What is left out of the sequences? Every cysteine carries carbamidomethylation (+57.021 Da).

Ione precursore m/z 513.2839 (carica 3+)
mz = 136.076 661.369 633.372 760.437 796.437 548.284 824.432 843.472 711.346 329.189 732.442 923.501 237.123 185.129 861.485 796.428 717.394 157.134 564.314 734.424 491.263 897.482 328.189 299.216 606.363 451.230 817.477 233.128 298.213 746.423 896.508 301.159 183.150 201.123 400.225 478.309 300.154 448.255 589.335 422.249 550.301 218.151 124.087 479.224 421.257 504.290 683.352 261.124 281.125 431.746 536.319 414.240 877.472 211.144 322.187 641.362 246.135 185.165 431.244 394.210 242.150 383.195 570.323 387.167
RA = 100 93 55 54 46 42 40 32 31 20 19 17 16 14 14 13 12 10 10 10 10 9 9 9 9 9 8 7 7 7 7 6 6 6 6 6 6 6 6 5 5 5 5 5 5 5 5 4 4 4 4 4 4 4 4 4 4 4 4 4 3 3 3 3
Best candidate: LQQSLAYQQFLAK [near certain]
Theoretical neutral mass: 1536.8300 Da
Mass error: -0.1 ppm
Explained intensity: 19%
Bonds covered: 7 of 12
Order taken from the database: L1-Q2, Q3-L5, F10-L11, A12-K13
Peak labels: 218.151 [y2+]; 478.309 [y4+]; 606.363 [y5+]; 734.424 [y6+]; 897.482 [y7+]; 242.150 [b2+]; 570.323 [b5+]; 641.362 [b6+]; 201.123 [y2-NH3+]; 589.335 [y5-NH3+]; 717.394 [y6-NH3+]; 136.076 [imm(Y)]

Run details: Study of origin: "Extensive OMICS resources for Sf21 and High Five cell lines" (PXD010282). Species in the dataset: Spodoptera frugiperda and Trichoplusia ni. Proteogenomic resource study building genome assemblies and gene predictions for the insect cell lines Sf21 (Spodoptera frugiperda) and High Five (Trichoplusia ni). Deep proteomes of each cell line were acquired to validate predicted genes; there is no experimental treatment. Sample details: strain: High Five; material: cells; extract: tryptic peptides, high pH reversed-phase prefractionated; method: MaxQuant Andromeda peak list, HCD FTMS. Proteolytic enzyme: trypsin. Fragment m/z values are singly charged equivalents where a charge could be assigned, and as recorded otherwise.